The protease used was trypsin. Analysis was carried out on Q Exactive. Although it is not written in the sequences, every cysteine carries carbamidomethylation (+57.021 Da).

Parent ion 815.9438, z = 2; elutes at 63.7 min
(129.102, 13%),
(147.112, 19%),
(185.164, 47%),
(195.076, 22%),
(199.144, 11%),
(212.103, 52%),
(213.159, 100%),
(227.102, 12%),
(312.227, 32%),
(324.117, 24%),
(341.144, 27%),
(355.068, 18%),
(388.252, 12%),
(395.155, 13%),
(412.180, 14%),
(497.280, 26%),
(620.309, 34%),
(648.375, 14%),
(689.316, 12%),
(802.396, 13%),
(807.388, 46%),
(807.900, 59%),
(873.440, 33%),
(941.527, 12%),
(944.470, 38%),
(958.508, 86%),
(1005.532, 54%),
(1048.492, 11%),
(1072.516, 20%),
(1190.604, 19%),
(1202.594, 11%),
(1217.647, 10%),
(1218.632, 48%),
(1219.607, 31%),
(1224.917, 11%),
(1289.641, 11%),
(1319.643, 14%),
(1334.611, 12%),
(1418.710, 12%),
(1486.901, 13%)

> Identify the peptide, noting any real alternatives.
VLVENATQQLM(+15.99)QLK
Certainty: secure

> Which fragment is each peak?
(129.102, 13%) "y1-H2O",
(147.112, 19%) "y1",
(185.164, 47%) "a2",
(195.076, 22%) "unassigned",
(199.144, 11%) "unassigned",
(212.103, 52%) "unassigned",
(213.159, 100%) "b2",
(227.102, 12%) "unassigned",
(312.227, 32%) "b3",
(324.117, 24%) "unassigned",
(341.144, 27%) "unassigned",
(355.068, 18%) "unassigned",
(388.252, 12%) "y3",
(395.155, 13%) "unassigned",
(412.180, 14%) "unassigned",
(497.280, 26%) "unassigned",
(620.309, 34%) "unassigned",
(648.375, 14%) "y5",
(689.316, 12%) "unassigned",
(802.396, 13%) "unassigned",
(807.388, 46%) "unassigned",
(807.900, 59%) "unassigned",
(873.440, 33%) "unassigned",
(941.527, 12%) "unassigned",
(944.470, 38%) "unassigned",
(958.508, 86%) "unassigned",
(1005.532, 54%) "y8",
(1048.492, 11%) "unassigned",
(1072.516, 20%) "unassigned",
(1190.604, 19%) "y10",
(1202.594, 11%) "unassigned",
(1217.647, 10%) "unassigned",
(1218.632, 48%) "unassigned",
(1219.607, 31%) "unassigned",
(1224.917, 11%) "unassigned",
(1289.641, 11%) "unassigned",
(1319.643, 14%) "y11",
(1334.611, 12%) "unassigned",
(1418.710, 12%) "y12",
(1486.901, 13%) "unassigned"
Likely co-fragmented peptide: QCASLQAAIADAEQR (2+), giving 689.32 -> y6 | 802.40 -> y7 | 873.44 -> y8 | 944.47 -> y9